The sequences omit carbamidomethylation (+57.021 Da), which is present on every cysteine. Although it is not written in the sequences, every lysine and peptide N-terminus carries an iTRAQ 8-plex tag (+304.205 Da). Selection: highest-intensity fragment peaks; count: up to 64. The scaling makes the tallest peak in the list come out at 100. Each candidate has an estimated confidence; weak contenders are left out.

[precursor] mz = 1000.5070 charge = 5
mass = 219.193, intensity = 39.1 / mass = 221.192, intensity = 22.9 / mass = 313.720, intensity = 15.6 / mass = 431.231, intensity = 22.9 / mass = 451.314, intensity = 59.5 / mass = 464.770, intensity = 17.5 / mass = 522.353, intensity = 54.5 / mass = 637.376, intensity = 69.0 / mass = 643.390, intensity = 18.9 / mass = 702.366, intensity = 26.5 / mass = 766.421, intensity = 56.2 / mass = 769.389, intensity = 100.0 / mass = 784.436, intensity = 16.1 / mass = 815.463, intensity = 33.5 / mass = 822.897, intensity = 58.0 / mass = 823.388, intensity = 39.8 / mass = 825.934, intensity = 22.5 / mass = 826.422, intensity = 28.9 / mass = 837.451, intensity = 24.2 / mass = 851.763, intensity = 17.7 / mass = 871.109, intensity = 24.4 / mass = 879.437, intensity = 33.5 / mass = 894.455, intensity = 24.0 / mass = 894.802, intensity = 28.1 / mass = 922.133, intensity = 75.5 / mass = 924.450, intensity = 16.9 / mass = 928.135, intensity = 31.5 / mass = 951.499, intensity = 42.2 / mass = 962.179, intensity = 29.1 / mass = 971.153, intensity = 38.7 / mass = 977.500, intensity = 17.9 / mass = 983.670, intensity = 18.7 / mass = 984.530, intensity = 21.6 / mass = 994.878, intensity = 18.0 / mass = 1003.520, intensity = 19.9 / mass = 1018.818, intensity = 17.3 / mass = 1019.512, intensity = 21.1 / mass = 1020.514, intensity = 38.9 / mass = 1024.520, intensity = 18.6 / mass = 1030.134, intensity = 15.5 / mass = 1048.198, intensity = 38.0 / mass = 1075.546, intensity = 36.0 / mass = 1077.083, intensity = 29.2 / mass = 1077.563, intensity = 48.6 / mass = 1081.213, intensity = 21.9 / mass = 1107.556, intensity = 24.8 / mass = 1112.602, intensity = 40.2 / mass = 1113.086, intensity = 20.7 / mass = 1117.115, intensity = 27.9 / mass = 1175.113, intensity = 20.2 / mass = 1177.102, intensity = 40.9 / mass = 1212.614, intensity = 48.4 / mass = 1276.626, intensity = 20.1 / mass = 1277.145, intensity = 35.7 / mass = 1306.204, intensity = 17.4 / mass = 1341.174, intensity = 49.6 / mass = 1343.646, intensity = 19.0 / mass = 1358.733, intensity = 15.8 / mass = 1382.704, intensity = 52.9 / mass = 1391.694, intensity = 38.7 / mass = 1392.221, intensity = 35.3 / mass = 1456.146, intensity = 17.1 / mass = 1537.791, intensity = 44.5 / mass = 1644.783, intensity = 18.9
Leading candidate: YAYIIENDGFTEKAEAEGATFAAAVLP[Oxidation]YVASCNAEDAK [35%]
Neutral mass: 4997.499 Da
Labelled peaks: {"y1": 451.31, "y2": 522.35, "y3": 637.38, "y4": 766.42, "y5": 837.45, "y6": 951.50, "y12": 1644.78, "y12^2": 822.90, "y13^2": 879.44, "y31^3": 1276.63, "b3": 702.37, "b4": 815.46, "b9": 1343.65, "b13^2": 1077.08, "b14^2": 1112.60, "b15^2": 1177.10, "b16^2": 1212.61, "b17^2": 1277.15, "b19^2": 1341.17, "b20^2": 1391.69, "b20-H2O^2": 1382.70}

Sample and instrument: The sample under study is from Phaeodactylum tricornutum. Sample conditions: material: cells. Enzyme used for proteolysis: trypsin. The mass spectrometer used for acquisition was LTQ Orbitrap Velos.